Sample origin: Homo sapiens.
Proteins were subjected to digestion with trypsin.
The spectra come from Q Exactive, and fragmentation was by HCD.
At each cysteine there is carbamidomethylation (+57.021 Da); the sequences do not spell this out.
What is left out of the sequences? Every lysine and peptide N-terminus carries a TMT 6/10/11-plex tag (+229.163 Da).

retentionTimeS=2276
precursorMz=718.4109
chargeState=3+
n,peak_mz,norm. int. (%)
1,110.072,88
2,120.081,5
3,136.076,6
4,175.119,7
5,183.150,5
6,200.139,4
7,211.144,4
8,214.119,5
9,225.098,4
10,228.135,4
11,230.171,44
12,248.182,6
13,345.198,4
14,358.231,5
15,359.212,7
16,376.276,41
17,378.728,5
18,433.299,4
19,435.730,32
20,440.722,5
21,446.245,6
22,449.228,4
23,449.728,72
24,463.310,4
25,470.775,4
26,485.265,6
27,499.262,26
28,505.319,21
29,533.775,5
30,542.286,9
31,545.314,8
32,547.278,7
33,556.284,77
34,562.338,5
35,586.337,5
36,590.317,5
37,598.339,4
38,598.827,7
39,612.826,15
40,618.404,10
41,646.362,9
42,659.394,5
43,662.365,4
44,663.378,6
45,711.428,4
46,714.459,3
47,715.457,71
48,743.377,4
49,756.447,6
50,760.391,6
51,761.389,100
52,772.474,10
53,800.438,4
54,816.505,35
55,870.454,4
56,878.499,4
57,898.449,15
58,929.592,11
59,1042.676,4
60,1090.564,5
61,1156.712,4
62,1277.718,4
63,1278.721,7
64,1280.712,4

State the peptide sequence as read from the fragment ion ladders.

Neutral precursor mass: 2152.211 Da, from m/z 718.4109 at charge 3+.

The y series goes from the C-terminus, and its starting value is water plus a proton (19.018):
y1 376.276: +357.258 = K(+229.16)
y2 505.319: +129.043 = E
y3 618.404: +113.085 = L/I
y4 715.457: +97.053 = P
y5 816.505: +101.048 = T
y6 929.592: +113.087 = L/I
y7 1042.676: +113.084 = L/I
y8 1156.712: +114.036 = N
Final y -> MH+: 996.51 = unidentified residues

b-ion series, N-terminus onward, starting at 1.007 (a proton):
b1 359.212: +358.205 = E with the terminal +229.16
b2 446.245: +87.033 = S
b3 545.314: +99.069 = V
b4 646.362: +101.048 = T
b5 761.389: +115.027 = D
b6 898.449: +137.060 = H

Joining the ladders at b 898.449 and y 1156.712: 99.06 = V

It matches ESVTDHVNLITPLEK, which is 2152.215 Da by calculation. Note that the steps do not separate L from I.

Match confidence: 0.99
Peaks accounted for:
110.072: imm(H)
183.150: int. PL-CO
200.139: int. NL-CO
211.144: int. PL
214.119: int. VN
228.135: int. NL
230.171: cleaved tag
358.231: y4++
359.212: b1
376.276: y1
440.722: b6-H2O++
446.245: b2
449.728: b6++
499.262: b7++
505.319: y2
545.314: b3
547.278: b8-H2O++
556.284: b8++
612.826: b9++
618.404: y3
646.362: b4
715.457: y4
743.377: b5-H2O
761.389: b5
816.505: y5
870.454: a6
898.449: b6
929.592: y6
1042.676: y7
1156.712: y8